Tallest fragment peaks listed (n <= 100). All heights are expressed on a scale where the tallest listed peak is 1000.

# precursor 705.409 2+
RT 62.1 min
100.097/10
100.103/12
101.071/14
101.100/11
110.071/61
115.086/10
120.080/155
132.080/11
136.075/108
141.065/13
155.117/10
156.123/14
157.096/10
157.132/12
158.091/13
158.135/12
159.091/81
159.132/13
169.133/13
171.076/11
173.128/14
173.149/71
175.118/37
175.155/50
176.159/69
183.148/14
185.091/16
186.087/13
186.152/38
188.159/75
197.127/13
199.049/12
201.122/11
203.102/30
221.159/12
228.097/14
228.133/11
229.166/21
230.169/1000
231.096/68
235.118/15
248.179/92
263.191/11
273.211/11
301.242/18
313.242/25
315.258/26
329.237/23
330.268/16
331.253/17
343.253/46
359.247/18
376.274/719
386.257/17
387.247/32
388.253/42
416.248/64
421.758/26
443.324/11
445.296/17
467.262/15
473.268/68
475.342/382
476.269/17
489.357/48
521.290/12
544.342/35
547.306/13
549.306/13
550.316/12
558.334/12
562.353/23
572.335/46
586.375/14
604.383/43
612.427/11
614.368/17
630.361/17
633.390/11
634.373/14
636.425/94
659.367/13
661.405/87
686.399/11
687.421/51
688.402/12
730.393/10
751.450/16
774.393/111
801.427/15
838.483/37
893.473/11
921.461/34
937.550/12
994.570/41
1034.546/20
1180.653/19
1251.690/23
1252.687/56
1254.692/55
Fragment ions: 376.274 -> y1 +K(+229.16); 489.357 -> y2 +I; 636.425 -> y3 +F; 751.450 -> y4 +D; 838.483 -> y5 +S; 937.550 -> y6 +V; 994.570 -> y7 +G; 416.248 -> b1 +(+229.16)-W; 473.268 -> b2 +G; 572.335 -> b3 +V; 659.367 -> b4 +S; 774.393 -> b5 +D; 921.461 -> b6 +F; 1034.546 -> b7 +I; 359.247 -> y1-NH3; 388.253 -> a1; 544.342 -> a3; 120.080 -> immonium F; 159.091 -> immonium W; 230.169 -> tag ion
Peptide matches:
1. (+229.16)-WGVSDFIK(+229.16) (very high)
Modified residues: a TMT 6/10/11-plex tag on the N-terminus and a TMT 6/10/11-plex tag on K8
Chemical formula: C62[13C]8H106N12[15N]2O16
Matched intensity: 53%
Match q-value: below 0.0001
From protein: Nonsense-mediated mRNA decay factor SMG7 (Smg7, Q5RJH6)
Protein's organism: Mus musculus
Neutral mass: 1408.803 Da

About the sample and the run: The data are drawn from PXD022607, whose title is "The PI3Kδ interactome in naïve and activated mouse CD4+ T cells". The origin of the sample is Mus musculus. Experimental condition: material: CD4+ T cell blasts; extract: streptavidin affinity purification; mixed: p110δ-AviTag vs control pull-down, unstimulated vs TCR-stimulated. Digestion protease: trypsin. The instrument was Q Exactive Plus, and the fragmentation method was HCD.